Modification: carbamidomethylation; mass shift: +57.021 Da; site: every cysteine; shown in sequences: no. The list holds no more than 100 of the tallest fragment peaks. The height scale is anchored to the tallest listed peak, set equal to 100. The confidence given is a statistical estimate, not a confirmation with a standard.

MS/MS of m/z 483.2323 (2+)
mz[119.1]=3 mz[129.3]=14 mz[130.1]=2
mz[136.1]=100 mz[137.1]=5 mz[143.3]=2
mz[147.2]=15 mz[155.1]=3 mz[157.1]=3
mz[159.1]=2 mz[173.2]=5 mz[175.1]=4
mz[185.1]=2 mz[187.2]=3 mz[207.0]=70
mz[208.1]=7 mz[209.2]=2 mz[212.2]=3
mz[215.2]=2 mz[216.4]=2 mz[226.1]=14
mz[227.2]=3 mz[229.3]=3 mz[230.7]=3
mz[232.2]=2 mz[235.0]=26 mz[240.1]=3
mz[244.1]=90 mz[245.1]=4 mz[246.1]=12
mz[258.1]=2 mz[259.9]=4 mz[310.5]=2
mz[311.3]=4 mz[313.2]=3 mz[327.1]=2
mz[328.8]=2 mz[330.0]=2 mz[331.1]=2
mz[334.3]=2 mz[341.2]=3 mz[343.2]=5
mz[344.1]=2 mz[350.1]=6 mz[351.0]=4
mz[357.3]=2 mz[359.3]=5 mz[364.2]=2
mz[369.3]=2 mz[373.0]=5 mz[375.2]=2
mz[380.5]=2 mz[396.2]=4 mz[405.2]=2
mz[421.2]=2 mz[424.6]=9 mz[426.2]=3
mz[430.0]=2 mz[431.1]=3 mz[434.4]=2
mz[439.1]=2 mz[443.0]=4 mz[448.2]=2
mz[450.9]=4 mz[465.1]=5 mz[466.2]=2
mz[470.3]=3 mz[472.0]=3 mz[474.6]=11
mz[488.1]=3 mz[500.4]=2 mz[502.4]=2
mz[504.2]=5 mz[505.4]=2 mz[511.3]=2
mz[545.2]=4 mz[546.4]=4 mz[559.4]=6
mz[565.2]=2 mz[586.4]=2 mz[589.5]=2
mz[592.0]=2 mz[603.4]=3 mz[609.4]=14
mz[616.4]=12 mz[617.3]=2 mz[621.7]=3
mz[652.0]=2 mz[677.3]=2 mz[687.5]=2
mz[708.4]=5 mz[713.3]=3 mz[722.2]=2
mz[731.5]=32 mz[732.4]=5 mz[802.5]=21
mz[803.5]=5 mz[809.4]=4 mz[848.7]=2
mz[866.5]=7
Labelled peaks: y1 +K = 147.2 | y2 +P = 244.1 | y3 +D = 359.3 | y5 +SL = 559.4 | y6 +G = 616.4 | y7 +N[+0.9840] = 731.5 | y8 +A = 802.5 | b2 +YA = 235.0 | b3 +N[+0.9840] = 350.1 | y1-H2O = 129.3 | y2-H2O = 226.1 | a2 = 207.0 | y6 iso1 = 617.3 | y7 iso1 = 732.4 | y8 iso1 = 803.5
Peptide matches:
#1 YAN[+0.9840]GSLDPK [high]
Formula: C42H64N10O16; Calculated mass: 964.4502 Da; Explained intensity: 46%; Bond coverage: 7 of 8; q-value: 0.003; Source protein: Fructose-1,6-bisphosphate aldolase (fba, A0A1S1NYK5); Protein positions: 344-352; Observed mass: 964.450 Da; Residues whose order the peaks leave open: S5-L6

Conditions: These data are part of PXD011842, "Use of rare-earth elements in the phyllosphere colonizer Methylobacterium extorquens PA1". Sample: Methylorubrum extorquens PA1. The sample: strain: PA1; material: bacterial cells. Enzyme: trypsin. The instrument in this experiment was Orbitrap Fusion; ions were fragmented by HCD. Low-resolution MS/MS; allow 0.5 m/z on fragment masses.